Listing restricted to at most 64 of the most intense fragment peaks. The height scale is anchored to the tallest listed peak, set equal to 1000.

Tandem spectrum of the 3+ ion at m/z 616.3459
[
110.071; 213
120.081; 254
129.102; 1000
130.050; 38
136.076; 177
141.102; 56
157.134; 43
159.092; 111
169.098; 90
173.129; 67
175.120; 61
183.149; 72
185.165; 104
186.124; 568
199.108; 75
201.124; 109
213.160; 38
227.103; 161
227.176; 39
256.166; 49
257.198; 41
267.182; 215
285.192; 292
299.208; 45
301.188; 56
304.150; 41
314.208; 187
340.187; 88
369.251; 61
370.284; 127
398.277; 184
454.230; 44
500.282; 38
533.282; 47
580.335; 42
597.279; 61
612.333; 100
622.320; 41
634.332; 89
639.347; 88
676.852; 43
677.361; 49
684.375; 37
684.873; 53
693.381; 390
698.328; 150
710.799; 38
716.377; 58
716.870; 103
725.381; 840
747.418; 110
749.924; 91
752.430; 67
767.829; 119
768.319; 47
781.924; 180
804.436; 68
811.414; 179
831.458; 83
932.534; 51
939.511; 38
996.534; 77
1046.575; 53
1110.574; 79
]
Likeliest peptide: GKVIPELNGKLTGM(+15.99)AFR
ID confidence: 50%
Not ruled out: GKVLPELNGKLTGM(+15.99)AFR [50%]
Mass alone cannot separate the I and L versions.
Peaks accounted for, assuming the first:
  175.120 y1+
  597.279 y5+
  698.328 y6+
  811.414 y7+
  939.511 y8+
  996.534 y9+
  1110.574 y10+
  612.333 y11++
  676.852 y12++
  725.381 y13++
  781.924 y14++
  831.458 y15++
  186.124 b2+
  285.192 b3+
  398.277 b4+
  533.282 y5-CH4SO+
  634.332 y6-CH4SO+
  747.418 y7-CH4SO+
  932.534 y9-CH4SO+
  1046.575 y10-CH4SO+
  580.335 y11-CH4SO++
  693.381 y13-CH4SO++
  716.377 y13-H2O++
  716.870 y13-NH3++
  749.924 y14-CH4SO++
  169.098 b2-NH3+
  267.182 b3-H2O+
  257.198 a3+
  370.284 a4+
  185.165 internal-VI-CO
  199.108 internal-PE-CO
  213.160 internal-VI
  227.103 internal-PE
  299.208 internal-GKL
  340.187 internal-IPE
  454.230 internal-PELN
  639.347 internal-PELNGK
  120.081 imm(F)

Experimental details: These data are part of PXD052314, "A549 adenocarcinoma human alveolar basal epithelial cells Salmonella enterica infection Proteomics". The study covers Escherichia coli and Homo sapiens. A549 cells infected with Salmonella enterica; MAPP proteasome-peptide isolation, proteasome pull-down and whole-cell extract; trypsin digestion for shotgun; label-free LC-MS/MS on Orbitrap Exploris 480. Recorded for this sample: strain: A549; material: cells. The spectra come from peptides that were not subjected to protease digestion. Precursors were fragmented using HCD; instrument: Orbitrap Exploris 480.